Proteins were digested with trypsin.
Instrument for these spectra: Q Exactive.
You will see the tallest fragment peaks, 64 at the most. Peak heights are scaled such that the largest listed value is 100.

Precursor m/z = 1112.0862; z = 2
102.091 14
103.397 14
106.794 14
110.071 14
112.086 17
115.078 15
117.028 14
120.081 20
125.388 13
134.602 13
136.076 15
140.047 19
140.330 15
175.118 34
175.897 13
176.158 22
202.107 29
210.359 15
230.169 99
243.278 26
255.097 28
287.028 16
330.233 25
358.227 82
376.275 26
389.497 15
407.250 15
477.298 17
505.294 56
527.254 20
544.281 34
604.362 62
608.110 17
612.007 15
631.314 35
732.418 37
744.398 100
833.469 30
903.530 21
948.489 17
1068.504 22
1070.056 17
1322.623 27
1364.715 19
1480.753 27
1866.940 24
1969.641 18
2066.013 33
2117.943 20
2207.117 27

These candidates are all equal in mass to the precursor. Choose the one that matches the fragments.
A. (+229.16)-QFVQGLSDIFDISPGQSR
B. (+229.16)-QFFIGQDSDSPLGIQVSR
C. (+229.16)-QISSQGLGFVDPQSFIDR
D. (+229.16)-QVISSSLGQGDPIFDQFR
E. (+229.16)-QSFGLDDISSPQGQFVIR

Option A: (+229.16)-QFVQGLSDIFDISPGQSR.

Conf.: very strong
Annotated peaks:
y1: 175.118
y5: 544.281
y6: 631.314
y7: 744.398
b1: 358.227
b2: 505.294
b3: 604.362
b4: 732.418
b10: 1364.715
y5-NH3: 527.254
a1: 330.233
a2: 477.298
imm. R-NH3: 112.086
imm. F: 120.081
tag ion: 230.169